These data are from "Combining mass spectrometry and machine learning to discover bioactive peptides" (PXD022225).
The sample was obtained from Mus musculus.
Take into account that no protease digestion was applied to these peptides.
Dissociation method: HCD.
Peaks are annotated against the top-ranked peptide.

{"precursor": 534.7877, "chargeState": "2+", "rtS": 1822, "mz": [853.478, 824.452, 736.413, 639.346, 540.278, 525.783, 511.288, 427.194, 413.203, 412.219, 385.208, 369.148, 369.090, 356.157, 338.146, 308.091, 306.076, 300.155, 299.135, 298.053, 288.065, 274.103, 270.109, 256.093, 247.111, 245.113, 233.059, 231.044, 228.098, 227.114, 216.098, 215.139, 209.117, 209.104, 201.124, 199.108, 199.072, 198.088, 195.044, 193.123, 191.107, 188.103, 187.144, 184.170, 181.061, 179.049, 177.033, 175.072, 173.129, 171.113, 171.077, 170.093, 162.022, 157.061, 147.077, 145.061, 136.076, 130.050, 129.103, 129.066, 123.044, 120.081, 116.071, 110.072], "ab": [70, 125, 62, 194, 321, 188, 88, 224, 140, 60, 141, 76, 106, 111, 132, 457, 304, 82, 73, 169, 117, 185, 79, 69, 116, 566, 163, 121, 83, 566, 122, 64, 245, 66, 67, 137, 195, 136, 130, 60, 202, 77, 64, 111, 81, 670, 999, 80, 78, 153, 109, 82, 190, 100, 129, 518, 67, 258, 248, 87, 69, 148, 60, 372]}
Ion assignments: {"227.114": "y2", "356.157": "y3", "427.194": "y4", "540.278": "y5", "639.346": "y6", "853.478": "y8", "216.098": "b2", "209.104": "y2-H2O", "338.146": "y3-H2O", "198.088": "b2-H2O", "199.072": "b2-NH3", "299.135": "b3-H2O", "412.219": "b4-H2O", "413.203": "b4-NH3", "511.288": "b5-H2O", "824.452": "b8-H2O", "188.103": "a2", "525.783": "precursor-H2O++", "110.072": "immonium H"}
Peptide matches: {"QSTLVIAEHA": "99%"}
Modifications: none; Formula: C46H77N13O16; Monoisotopic mass: 1067.5611 Da; Mass error: -0.3 ppm; Species: Mus musculus; Observed mass: 1067.561 Da; Order not fixed by the main ion series: Q1-S2, T3-L4, H9-A10